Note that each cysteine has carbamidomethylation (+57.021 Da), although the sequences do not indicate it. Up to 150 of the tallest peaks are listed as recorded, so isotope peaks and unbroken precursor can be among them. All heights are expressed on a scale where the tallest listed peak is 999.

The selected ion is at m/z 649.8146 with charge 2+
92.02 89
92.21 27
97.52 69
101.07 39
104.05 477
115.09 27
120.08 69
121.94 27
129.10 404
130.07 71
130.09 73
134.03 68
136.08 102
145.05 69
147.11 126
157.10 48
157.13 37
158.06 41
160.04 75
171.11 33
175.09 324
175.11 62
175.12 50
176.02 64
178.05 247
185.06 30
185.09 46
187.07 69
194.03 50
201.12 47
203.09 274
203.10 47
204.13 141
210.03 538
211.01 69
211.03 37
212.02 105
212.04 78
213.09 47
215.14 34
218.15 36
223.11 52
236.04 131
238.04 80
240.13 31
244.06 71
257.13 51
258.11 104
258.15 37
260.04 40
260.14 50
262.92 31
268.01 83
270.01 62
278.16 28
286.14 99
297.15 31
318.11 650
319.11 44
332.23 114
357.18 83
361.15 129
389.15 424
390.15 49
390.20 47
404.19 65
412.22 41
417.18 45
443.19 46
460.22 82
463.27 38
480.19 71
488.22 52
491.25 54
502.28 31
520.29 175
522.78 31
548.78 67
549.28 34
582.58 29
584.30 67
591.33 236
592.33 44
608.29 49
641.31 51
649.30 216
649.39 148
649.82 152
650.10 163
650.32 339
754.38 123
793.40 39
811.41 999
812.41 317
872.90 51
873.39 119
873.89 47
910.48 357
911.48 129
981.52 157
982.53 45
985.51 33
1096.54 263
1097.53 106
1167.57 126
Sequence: MADAVGYAGMKGK
Confidence in the match: secure, 99%
Close rivals: nothing close
Monoisotopic mass: 1297.6159 Da
Precursor mass error: -0.9 ppm
Share of listed intensity explained: 60%
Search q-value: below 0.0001
From protein: Oleosin 20.3 kDa (OL2, Q42431)
Residues: 147-159
Neutral mass: 1297.615 Da
Stretches of unproven order: none
Fragment matches: M immonium (104.05), y1-H2O (129.10), y1-NH3 (130.09), Y immonium (136.08), y1 (147.11), int VG (157.10), int AV (171.11), a2 (175.09), int AD (187.07), b2 (203.09), y2 (204.13), int ADA (258.11), int MK (260.14), int DAV (286.14), b3 (318.11), b3 iso1 (319.11), y3 (332.23), int ADAV (357.18), a4 (361.15), b4 (389.15), b4 iso1 (390.15), a5 (460.22), y4 (463.27), b5 (488.22), y5 (520.29), y11²⁺ (548.78), y11²⁺ iso1 (549.28), y12²⁺ (584.30), y6 (591.33), y6 iso1 (592.33), prec²⁺ (649.82), y7 (754.38), y8 (811.41), y8 iso1 (812.41), y9 (910.48), y9 iso1 (911.48), y10 (981.52), y11 (1096.54), y12 (1167.57)

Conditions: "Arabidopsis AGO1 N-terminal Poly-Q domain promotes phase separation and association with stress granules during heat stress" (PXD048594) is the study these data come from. Material from Arabidopsis thaliana was analysed. enzyme=trypsin. MS/MS acquired on Q Exactive Plus.